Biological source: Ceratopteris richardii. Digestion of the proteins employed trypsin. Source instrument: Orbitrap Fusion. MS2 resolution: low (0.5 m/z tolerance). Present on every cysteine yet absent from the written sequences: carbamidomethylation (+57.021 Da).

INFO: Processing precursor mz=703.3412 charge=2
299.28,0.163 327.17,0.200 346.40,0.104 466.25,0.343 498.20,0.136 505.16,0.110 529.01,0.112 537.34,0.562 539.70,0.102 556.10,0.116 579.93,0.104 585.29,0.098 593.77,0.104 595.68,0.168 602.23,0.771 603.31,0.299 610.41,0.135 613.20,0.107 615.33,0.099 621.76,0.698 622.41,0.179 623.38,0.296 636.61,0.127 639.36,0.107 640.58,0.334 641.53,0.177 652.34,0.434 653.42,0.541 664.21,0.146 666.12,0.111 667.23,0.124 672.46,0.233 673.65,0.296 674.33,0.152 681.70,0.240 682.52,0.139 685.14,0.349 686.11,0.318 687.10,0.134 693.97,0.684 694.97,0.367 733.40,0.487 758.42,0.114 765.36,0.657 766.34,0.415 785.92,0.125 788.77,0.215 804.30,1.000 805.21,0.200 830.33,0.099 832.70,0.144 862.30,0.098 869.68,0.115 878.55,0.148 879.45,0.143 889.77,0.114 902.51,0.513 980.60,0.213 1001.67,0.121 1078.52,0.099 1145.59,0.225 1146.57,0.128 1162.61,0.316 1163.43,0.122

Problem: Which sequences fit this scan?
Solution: YPGSVNADPFNPK
Posterior probability: 0.99

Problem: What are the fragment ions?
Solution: 505.16 is y4, 602.23 is y5, 902.51 is y8, 1001.67 is y9, 1145.59 is y11, 621.76 is y12 2+, 804.30 is b8, 1162.61 is b11, 585.29 is y5-NH3, 693.97 is precursor-H2O 2+, 603.31 is y5 isotope, 805.21 is b8 isotope, 1146.57 is y11 isotope, 1163.43 is b11 isotope

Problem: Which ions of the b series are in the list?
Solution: b8 and b11.

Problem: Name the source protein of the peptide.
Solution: Chlorophyll a-b binding protein, chloroplastic (KP509_21G064400, A0A8T2SAN7), residues 162 to 174 (shared; other genes: 1).